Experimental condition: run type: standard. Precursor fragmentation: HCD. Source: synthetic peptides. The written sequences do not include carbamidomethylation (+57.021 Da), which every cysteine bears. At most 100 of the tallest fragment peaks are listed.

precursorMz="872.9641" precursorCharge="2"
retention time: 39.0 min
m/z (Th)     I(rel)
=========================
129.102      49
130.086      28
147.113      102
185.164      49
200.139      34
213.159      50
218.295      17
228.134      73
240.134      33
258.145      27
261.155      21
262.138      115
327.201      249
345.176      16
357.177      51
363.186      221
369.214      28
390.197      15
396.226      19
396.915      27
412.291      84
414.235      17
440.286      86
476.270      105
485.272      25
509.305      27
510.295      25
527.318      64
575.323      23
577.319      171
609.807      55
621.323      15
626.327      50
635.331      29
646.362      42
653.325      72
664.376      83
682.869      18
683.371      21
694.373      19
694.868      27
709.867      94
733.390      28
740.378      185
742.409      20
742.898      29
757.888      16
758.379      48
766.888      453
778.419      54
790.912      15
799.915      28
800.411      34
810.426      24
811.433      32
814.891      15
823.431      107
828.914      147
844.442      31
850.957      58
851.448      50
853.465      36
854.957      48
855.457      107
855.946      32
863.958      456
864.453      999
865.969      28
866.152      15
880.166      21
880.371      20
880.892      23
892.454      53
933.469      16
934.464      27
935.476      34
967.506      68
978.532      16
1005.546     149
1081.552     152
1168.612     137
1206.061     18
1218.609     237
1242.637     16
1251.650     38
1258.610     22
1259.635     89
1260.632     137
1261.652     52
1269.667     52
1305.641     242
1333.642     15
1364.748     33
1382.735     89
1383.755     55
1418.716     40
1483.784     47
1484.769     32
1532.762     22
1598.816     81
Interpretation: VLNLSHNNIYTLTDK
ID confidence: 0.99
Modifications: none; Chemical formula: C77H125N21O25; Backbone bonds with an ion: 14 of 14; Neutral mass: 1743.914 Da
Assignments: y1-H2O 129.102, y1-NH3 130.086, y1 147.113, a2 185.164, int LN-CO 200.139, b2 213.159, int LN 228.134, y2 262.138, b3 327.201, y3-H2O 345.176, y3 363.186, a4 412.291, b4 440.286, y4 476.270, b5-H2O 509.305, b5-NH3 510.295, b5 527.318, y5 577.319, y10 2+ 609.807, b11-H2O 2+ 626.327, b11 2+ 635.331, b6-H2O 646.362, y11 2+ 653.325, b6 664.376, b12-H2O 2+ 682.869, b12-H2O 2+ isotope 683.371, y12 2+ 709.867, b13-H2O 2+ 733.390, y6 740.378, y13-H2O 2+ 757.888, y13-NH3 2+ 758.379, y13 2+ 766.888, b7 778.419, b14-H2O 2+ 790.912, b14 2+ 799.915, b14 2+ isotope 800.411, y14 2+ 823.431, y7 853.465, p-H2O 2+ 863.958, p-NH3 2+ 864.453, b8 892.454, y8 967.506, b9 1005.546, y9 1081.552, b10 1168.612, y10 1218.609, b11-H2O 1251.650, b11 1269.667, y11 1305.641, b12 1382.735, y12 1418.716, b13 1483.784, y13 1532.762, b14 1598.816